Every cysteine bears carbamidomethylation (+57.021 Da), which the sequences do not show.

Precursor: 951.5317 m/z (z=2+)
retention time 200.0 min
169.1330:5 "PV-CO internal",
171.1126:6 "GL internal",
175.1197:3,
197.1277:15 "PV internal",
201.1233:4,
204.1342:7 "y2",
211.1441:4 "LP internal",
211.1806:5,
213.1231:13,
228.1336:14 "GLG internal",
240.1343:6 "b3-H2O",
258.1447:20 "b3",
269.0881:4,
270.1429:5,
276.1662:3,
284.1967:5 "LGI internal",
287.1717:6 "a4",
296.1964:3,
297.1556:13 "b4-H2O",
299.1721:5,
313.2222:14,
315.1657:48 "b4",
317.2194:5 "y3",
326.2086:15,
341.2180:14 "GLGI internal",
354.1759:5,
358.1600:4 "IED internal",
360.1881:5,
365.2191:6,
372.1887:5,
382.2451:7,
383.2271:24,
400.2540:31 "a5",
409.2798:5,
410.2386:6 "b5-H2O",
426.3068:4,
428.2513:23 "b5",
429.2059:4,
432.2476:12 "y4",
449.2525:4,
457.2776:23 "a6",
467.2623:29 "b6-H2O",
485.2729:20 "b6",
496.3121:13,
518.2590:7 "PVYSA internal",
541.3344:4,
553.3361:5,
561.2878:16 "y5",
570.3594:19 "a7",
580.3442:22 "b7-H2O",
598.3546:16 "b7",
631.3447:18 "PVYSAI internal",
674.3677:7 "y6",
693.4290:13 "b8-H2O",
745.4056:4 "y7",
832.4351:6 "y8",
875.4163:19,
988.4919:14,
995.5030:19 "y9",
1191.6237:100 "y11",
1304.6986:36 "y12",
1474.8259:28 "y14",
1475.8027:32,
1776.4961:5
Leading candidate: SGLGIGILPVYSAIEDLGK [very strong, 99%]
Modified residues: none
Monoisotopic mass: 1901.0510 Da
Mass error: -1.1 ppm
Cleavages seen: 14 of 18
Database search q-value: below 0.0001
Protein match: Probable transcriptional regulator (PA3895, Q9HXB8)
Location: 235-253
Species: Pseudomonas aeruginosa
Stretches of unproven order: S1-L3, P9-V10, G18-K19

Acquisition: Organism(s): Pseudomonas aeruginosa PAO1. Cell pellets lysed in HEPES/SDS, benzonase, DTT/iodoacetamide, magnetic bead (SP3-like) clean-up, trypsin digestion; C18 nanoLC 240-min gradient on Q Exactive, DDA top10 and DIA 24 m/z windows. Recorded for this sample: material: cells; medium: M9 minimal medium; time: 16 h (mid-log phase). The sample was digested using trypsin. Instrument for these spectra: Q Exactive.